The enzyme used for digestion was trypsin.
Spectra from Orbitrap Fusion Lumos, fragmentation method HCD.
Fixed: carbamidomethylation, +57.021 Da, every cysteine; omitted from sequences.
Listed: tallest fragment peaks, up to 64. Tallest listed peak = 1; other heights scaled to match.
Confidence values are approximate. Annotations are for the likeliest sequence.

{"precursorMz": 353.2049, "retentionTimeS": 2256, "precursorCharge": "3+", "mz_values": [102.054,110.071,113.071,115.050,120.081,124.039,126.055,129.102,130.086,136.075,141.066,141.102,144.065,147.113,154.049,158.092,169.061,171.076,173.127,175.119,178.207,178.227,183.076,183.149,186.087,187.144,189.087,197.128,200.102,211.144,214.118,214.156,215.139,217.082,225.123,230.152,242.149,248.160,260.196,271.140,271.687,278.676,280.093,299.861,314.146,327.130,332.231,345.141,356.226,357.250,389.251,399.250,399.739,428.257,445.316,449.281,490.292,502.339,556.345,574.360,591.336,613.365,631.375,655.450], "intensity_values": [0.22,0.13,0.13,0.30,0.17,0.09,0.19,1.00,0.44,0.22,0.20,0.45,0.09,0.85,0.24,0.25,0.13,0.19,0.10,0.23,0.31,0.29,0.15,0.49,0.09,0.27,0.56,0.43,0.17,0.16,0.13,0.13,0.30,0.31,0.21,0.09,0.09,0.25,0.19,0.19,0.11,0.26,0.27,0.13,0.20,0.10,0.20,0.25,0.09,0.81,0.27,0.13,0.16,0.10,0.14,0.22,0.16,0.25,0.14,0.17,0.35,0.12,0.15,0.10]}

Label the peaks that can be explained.
102.054: immonium E
129.102: y(1)-H2O
130.086: y(1)-NH3
147.113: y(1)
158.092: a(2)
169.061: b(2)-NH3
186.087: b(2)
314.146: b(3)
389.251: y(2)
502.339: y(3)
613.365: y(4)-H2O
631.375: y(4)

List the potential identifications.
NAQLELK(gg)K (prob. 0.99)